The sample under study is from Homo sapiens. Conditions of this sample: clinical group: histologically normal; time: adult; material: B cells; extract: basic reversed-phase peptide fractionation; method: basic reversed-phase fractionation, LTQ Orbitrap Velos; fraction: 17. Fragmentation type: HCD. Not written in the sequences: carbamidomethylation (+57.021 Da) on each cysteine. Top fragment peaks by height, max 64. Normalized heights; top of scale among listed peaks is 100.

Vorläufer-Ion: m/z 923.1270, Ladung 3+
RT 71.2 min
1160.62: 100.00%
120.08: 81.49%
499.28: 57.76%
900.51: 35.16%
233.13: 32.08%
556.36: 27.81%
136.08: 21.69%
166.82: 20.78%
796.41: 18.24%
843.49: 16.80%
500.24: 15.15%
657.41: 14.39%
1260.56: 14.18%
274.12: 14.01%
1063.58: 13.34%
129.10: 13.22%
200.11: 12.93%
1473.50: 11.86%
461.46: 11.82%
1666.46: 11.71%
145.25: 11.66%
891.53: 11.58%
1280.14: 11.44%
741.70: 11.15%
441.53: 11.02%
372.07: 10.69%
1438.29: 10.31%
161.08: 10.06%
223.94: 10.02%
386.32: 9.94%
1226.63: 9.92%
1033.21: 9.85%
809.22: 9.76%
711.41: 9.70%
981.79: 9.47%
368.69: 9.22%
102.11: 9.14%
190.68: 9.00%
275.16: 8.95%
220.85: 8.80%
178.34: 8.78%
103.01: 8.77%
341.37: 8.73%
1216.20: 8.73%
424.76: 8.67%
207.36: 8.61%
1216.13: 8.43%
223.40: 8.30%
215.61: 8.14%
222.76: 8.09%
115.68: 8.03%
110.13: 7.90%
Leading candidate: (+43.01)-RWLPAEYEDGFSLPYGWTPGVKR
Assignment confidence: 0.90
Alternative assignments: -
Modified residues: carbamylation on the N-terminus; Precursor mass error: +1.3 ppm; Share of listed intensity explained: 49%; Protein match: Myeloperoxidase (MPO, P05164); Taxon: Homo sapiens; Precursor neutral mass: 2766.359 Da; Residues the ladder does not order: W2-L3, P4-E6, Y7-G10, F11-L13, P19-R23
Marked peaks: F immonium at 120.08 | Y immonium at 136.08 | b1 at 200.11 | b3 at 499.28 | y5 at 556.36 | y6 at 657.41 | b6 at 796.41 | y7 at 843.49 | y8 at 900.51 | y9 at 1063.58 | y10 at 1160.62 | b10 at 1260.56